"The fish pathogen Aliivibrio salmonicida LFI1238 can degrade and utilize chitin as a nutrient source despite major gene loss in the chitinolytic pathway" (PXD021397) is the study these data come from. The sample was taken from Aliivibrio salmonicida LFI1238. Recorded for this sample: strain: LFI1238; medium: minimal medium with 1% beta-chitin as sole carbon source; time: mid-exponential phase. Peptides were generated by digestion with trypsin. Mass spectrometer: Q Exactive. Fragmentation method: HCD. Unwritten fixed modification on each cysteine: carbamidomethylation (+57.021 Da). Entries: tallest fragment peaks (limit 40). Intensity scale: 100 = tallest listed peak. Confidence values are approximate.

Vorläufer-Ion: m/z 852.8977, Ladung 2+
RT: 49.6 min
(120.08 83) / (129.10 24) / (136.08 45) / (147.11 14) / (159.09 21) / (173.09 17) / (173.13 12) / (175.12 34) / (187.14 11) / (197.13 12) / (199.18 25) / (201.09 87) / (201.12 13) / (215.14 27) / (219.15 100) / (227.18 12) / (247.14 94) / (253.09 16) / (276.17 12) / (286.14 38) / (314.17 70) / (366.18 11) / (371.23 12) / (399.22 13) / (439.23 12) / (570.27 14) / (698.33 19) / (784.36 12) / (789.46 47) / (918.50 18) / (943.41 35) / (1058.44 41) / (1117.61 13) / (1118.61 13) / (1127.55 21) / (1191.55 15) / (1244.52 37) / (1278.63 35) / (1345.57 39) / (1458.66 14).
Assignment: FVITWDNMQMYTR
Assignment confidence: high, 99%
Modified residues: none; Chemical formula: C77H113N19O21S2; Share of listed intensity explained: 55%; Source protein: Xanthine-guanine phosphoribosyltransferase (gpt, B6EIE9); Position in protein: 5-17; Taxon: Aliivibrio salmonicida; Observed mass: 1703.781 Da; Order taken from the database: F1-V2, N7-M8
Assignments:
(120.08 83) (immonium F) / (129.10 24) (n/a) / (136.08 45) (immonium Y) / (147.11 14) (n/a) / (159.09 21) (immonium W) / (173.09 17) (n/a) / (173.13 12) (n/a) / (175.12 34) (y1) / (187.14 11) (IT-CO internal) / (197.13 12) (IT-H2O internal) / (199.18 25) (n/a) / (201.09 87) (n/a) / (201.12 13) (n/a) / (215.14 27) (IT internal) / (219.15 100) (a2) / (227.18 12) (n/a) / (247.14 94) (b2) / (253.09 16) (n/a) / (276.17 12) (y2) / (286.14 38) (n/a) / (314.17 70) (n/a) / (366.18 11) (n/a) / (371.23 12) (n/a) / (399.22 13) (n/a) / (439.23 12) (y3) / (570.27 14) (y4) / (698.33 19) (y5) / (784.36 12) (n/a) / (789.46 47) (n/a) / (918.50 18) (n/a) / (943.41 35) (y7) / (1058.44 41) (y8) / (1117.61 13) (n/a) / (1118.61 13) (n/a) / (1127.55 21) (n/a) / (1191.55 15) (n/a) / (1244.52 37) (y9) / (1278.63 35) (n/a) / (1345.57 39) (y10) / (1458.66 14) (y11).
Probable co-eluting peptide: HDIPTGYYSNFTEIEPALAYVR (3+), giving 253.09 -> b2, 366.18 -> b3, 784.36 -> b7, 789.46 -> y7, 918.50 -> y8